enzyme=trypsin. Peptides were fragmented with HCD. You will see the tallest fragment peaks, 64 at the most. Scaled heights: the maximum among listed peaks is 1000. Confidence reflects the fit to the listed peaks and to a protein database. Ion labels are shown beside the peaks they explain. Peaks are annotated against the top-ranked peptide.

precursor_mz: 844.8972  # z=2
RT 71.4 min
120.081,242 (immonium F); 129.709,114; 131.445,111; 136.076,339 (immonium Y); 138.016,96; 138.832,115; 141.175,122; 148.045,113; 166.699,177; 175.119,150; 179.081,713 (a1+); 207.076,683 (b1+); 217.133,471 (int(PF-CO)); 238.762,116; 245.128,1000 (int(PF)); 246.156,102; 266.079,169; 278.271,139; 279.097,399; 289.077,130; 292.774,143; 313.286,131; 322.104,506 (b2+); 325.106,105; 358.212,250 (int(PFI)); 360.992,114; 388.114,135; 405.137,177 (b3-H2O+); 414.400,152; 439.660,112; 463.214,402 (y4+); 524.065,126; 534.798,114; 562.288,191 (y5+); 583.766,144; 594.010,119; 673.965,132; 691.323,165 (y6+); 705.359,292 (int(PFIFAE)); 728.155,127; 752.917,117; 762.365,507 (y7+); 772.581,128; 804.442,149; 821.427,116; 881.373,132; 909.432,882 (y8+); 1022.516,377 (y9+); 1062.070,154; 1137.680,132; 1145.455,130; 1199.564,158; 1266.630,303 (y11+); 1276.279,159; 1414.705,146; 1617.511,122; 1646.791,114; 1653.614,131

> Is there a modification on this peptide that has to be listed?
Yes, modified as follows: carbamylation on the N-terminus.

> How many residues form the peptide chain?
It contains 14 residues.

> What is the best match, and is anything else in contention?
[Carbamyl]-YDTPFIFAEVNSDK 0.99

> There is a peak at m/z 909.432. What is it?
m/z: 909.432 | Ion: y8+ | Description: the last 8 residues (FAEVNSDK), charge 1+

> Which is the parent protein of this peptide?
Protein-glutamine gamma-glutamyltransferase K (TGM1, P22735), residues 489 to 502.

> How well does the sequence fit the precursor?
The deviation from the calculated m/z of 844.8938 is +4.1 ppm.